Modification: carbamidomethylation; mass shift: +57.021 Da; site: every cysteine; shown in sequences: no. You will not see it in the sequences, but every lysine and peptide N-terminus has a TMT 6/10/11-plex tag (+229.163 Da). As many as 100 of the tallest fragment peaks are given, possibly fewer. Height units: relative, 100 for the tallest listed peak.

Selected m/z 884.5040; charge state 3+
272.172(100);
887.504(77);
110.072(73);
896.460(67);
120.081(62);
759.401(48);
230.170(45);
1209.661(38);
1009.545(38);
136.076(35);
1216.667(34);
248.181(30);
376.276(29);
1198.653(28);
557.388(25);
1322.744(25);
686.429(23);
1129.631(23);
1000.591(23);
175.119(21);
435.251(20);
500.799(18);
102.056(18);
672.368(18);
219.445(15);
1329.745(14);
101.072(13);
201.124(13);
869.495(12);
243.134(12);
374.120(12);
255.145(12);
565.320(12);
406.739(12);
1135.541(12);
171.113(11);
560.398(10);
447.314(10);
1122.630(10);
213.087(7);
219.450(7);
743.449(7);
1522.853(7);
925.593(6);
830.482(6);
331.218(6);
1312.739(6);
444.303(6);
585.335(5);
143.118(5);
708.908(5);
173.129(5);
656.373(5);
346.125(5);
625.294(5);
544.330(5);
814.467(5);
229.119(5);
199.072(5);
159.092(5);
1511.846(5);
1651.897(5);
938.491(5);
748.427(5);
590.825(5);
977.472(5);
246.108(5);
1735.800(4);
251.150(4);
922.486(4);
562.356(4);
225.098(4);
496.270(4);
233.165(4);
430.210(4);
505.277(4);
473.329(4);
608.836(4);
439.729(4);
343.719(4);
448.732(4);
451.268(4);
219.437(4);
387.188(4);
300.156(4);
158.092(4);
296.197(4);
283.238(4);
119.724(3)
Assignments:
102.056 imm E
110.072 imm H
143.118 int(GL-CO)
158.092 y1-NH3
171.113 int(GL)
173.129 int(SI-CO)
175.119 y1
201.124 int(SI)
225.098 int(HS)
230.170 whole tag
243.134 int(LE)
251.150 int(IH)
255.145 y2-NH3
272.172 y2
300.156 int(LEG)
331.218 b1
387.188 int(LEGS)
439.729 y8-H2O 2+
444.303 b2
448.732 y8 2+
451.268 int(SIIH)
496.270 y9-H2O 2+
505.277 y9 2+
557.388 b3
585.335 y5
672.368 y6
686.429 b4
743.449 b5
759.401 y7
830.482 b6
869.495 b7-H2O
887.504 b7
896.460 y8
1000.591 b8
1009.545 y9
1122.630 y10
1129.631 b9
1198.653 b10-H2O
1209.661 y11
1216.667 b10
1322.744 y12
1329.745 b11
1511.846 b13-H2O
1522.853 y14
1651.897 y15
Assignment: TLLEGSGLESIISIIHSSLAEPR [99%]
Theoretical neutral mass: 2650.4744 Da
Precursor error: +5.9 ppm
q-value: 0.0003
Protein match: Fatty acid synthase (FASN, P49327)
Species: Homo sapiens
Order not shown by the fragments: L19-E21

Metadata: Material from Homo sapiens was analysed. Digestion: trypsin. Acquired with HCD fragmentation.